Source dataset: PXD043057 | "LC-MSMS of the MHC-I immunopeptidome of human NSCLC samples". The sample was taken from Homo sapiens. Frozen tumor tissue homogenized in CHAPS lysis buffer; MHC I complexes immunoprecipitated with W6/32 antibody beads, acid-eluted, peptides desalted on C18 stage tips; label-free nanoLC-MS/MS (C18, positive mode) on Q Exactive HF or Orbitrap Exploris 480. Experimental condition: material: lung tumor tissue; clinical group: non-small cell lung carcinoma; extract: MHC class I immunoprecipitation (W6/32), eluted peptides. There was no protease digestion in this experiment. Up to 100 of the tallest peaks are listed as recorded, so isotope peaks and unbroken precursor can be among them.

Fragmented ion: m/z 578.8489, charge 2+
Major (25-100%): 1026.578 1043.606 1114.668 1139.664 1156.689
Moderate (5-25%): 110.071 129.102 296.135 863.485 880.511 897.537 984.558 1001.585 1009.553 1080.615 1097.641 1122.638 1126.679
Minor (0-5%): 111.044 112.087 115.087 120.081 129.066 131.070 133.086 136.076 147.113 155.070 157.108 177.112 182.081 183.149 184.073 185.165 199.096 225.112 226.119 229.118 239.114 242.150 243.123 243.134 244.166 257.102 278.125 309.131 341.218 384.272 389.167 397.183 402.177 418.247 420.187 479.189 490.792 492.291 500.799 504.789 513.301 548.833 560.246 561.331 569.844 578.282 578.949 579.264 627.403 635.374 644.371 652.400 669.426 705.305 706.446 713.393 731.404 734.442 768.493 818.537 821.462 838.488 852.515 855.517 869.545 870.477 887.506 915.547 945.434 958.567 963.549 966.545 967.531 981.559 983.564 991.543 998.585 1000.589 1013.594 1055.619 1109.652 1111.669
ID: unidentified
Precursor neutral mass: 1155.683 Da